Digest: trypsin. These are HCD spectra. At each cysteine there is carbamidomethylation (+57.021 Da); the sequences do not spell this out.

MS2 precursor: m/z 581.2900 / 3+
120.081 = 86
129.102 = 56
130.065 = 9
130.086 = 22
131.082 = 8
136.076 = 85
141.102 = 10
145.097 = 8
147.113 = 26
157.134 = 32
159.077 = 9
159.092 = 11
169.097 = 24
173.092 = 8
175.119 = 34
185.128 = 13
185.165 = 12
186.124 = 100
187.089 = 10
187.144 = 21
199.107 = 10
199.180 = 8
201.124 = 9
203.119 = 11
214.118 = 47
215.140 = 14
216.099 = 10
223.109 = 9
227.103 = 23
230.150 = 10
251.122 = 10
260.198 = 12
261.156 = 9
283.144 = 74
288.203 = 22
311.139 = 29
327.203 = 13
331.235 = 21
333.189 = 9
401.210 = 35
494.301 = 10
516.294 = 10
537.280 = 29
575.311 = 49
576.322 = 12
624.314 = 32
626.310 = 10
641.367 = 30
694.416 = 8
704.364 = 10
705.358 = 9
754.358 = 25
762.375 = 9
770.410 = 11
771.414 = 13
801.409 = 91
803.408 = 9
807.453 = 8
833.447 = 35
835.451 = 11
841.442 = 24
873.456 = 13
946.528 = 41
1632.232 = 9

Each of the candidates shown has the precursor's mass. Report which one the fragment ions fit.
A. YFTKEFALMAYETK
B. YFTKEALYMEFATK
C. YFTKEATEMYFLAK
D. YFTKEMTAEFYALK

Choice D, YFTKEMTAEFYALK. The matched b and y ions number 3 for A, 3 for B, 5 for C and 8 for D.

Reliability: 0.99
Marked peaks: 120.081: imm F, 129.102: y1-H2O, 130.086: y1-NH3, 136.076: imm Y, 147.113: y1, 260.198: y2, 283.144: a2, 311.139: b2, 331.235: y3, 494.301: y4, 641.367: y5, 770.410: y6, 841.442: y7